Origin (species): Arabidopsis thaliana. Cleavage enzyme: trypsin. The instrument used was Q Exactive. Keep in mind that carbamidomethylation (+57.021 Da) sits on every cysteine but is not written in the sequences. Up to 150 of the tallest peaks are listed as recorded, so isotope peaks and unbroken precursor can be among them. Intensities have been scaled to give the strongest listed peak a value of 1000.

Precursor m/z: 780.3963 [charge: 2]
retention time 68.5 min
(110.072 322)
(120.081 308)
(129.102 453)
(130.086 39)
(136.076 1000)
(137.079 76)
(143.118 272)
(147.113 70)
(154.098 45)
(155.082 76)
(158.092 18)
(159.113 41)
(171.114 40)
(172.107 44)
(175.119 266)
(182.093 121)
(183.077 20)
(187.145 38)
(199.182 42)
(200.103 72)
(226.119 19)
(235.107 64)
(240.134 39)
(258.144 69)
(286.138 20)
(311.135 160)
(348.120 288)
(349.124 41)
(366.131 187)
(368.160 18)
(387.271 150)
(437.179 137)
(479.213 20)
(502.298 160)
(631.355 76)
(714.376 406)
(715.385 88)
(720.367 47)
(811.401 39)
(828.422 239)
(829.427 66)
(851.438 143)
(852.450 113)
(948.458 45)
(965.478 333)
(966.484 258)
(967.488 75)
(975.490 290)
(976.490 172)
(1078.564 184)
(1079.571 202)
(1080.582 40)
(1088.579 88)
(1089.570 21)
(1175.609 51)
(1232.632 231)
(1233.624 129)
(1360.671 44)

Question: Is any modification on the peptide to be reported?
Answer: The answer is no.

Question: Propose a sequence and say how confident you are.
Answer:
#1 QAQGSLFNPDDVLR - 99%

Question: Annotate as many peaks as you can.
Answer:
mz,ion
175.119,y(1)
387.271,y(3)
502.298,y(4)
714.376,y(6)
828.422,y(7)
975.490,y(8)
1088.579,y(9)
1175.609,y(10)
1232.632,y(11)
200.103,b(2)
158.092,y(1)-NH3
811.401,y(7)-NH3
182.093,b(2)-H2O
183.077,b(2)-NH3
311.135,b(3)-NH3
368.160,b(4)-NH3
172.107,a(2)
240.134,int. GSL-H2O
258.144,int. GSL
120.081,immonium F
715.385,y(6) M+1
829.427,y(7) M+1
976.490,y(8) M+1

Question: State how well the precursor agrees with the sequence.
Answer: With a calculated m/z of 780.3943, the error comes to +2.6 ppm.

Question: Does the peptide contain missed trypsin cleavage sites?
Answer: No, none.

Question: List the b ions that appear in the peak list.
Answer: b2.

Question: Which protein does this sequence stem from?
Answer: F1C9.29 protein (F1C9.29, Q9S7R2), residues 526 to 539 (shared; other genes: 2).